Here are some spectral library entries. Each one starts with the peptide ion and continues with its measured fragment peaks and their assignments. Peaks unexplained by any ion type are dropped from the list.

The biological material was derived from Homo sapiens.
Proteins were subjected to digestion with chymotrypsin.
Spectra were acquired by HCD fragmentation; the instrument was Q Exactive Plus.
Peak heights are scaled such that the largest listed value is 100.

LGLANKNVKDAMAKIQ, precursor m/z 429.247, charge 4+
104.053[12] <imm(M)>
130.050[22] <y1-NH3>
143.118[100] <a2>
147.076[47] <y1>
157.133[10] <internal-LA-CO>
171.112[55] <b2>
185.128[8] <internal-LA>
200.139[26] <internal-AK>
242.149[10] <y2-H2O>
260.160[30] <y2>
313.223[8] <internal-AKI>
318.112[8] <internal-DAM>
331.177[8] <internal-MAK>
388.254[16] <y3>
389.149[10] <internal-DAMA>
452.749[8] <y8++>
459.291[41] <y4>
477.597[14] <y13+++>
515.288[13] <y14+++>
534.300[38] <y15+++>
559.308[8] <y10++>
590.331[18] <y5>
623.353[11] <y11++>
661.370[15] <y6>
671.369[9] <y12-H2O++>
680.375[18] <y12++>
707.378[12] <y13-NH3++>
715.891[29] <y13++>
776.397[24] <y7>
Estimated confidence: 99%

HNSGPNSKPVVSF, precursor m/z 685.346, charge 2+
110.072[100] <imm(H)>
166.086[16] <y1>
169.133[37] <internal-PV-CO>
187.107[14] <internal-VS>
197.128[46] <internal-PV>
235.082[12] <b2-NH3>
252.109[69] <b2>
253.118[23] <y2>
296.196[31] <internal-PVV>
313.186[10] <internal-SKP>
339.141[16] <b3>
352.188[7] <y3>
383.226[8] <internal-PVVS>
396.162[9] <b4>
412.255[9] <internal-SKPV>
460.221[8] <b9++>
500.750[12] <b10-H2O++>
509.756[13] <b10++>
548.307[24] <y5>
550.780[13] <b11-NH3++>
559.291[19] <b11++>
579.261[11] <a6>
602.808[11] <b12++>
607.258[16] <b6>
676.838[17] <parent-NH3++>
694.292[19] <b7>
805.360[12] <b8-NH3>
822.384[36] <b8>
1018.508[10] <b10>
1118.580[19] <y11>
1232.626[14] <y12>
Estimated confidence: 99%

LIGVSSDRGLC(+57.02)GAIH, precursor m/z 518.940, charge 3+
110.071[34] <imm(H)>
129.102[27] <internal-GV-CO>
156.077[100] <y1>
157.097[2] <internal-GV>
171.113[3] <internal-IG>
199.180[78] <a2>
227.175[17] <b2>
242.150[3] <internal-GAI>
269.161[13] <y2>
284.196[9] <b3>
557.252[3] <y5>
586.777[18] <y11++>
636.315[4] <y12++>
655.815[6] <y13-H2O++>
664.822[65] <y13++>
721.366[8] <y14++>
721.866[9] <y14++ 13C>
1172.537[2] <y11>
1286.640[3] <b13>
Estimated confidence: 99%